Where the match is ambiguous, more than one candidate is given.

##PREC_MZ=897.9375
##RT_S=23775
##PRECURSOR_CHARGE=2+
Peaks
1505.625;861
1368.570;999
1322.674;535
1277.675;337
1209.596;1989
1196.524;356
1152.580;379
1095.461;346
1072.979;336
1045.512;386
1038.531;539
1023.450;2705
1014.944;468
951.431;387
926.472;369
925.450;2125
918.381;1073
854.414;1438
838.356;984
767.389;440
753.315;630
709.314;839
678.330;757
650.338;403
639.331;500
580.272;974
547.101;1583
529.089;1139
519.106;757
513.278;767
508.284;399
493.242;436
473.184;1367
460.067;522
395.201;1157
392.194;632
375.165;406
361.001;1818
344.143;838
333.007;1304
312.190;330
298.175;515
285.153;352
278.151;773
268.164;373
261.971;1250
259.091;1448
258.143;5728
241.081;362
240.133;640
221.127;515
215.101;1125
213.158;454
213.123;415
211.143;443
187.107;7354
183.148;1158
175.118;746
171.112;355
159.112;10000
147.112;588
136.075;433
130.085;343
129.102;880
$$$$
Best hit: DVEEIGNLASQMLGYR
P(correct): 99%
Modifications: none
Molecular formula: C76H123N21O27S
Monoisotopic mass: 1793.8618 Da
Precursor mass error: -0.8 ppm
Share of listed intensity explained: 31%
Cleavages seen: 13 of 15
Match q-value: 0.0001
From protein: Succinate--CoA ligase [GDP-forming] subunit beta, mitochondrial (TRIADDRAFT_55336, B3RUL6)
Location: 105-120
Precursor neutral mass: 1793.860 Da
Order not shown by the fragments: D1-V2, G14-Y15
Ions assigned: 187.11 is a(2), 925.45 is y(8), 1209.60 is y(11), 854.41 is y(7), 473.18 is b(4), 395.20 is y(3), 215.10 is b(2), 344.14 is b(3), 175.12 is y(1), 1038.53 is y(9), 1322.67 is y(12), 639.33 is y(5), 767.39 is y(6), 136.08 is Imm-Y, 508.28 is y(4), 1152.58 is y(10), 285.15 is internal IGN

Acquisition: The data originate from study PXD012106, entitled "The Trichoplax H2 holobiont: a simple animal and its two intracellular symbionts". Sample source (organism): Trichoplax sp. H2. Sample details: material: whole animals. Protease used: trypsin. Instrument = Q Exactive; fragmentation = HCD.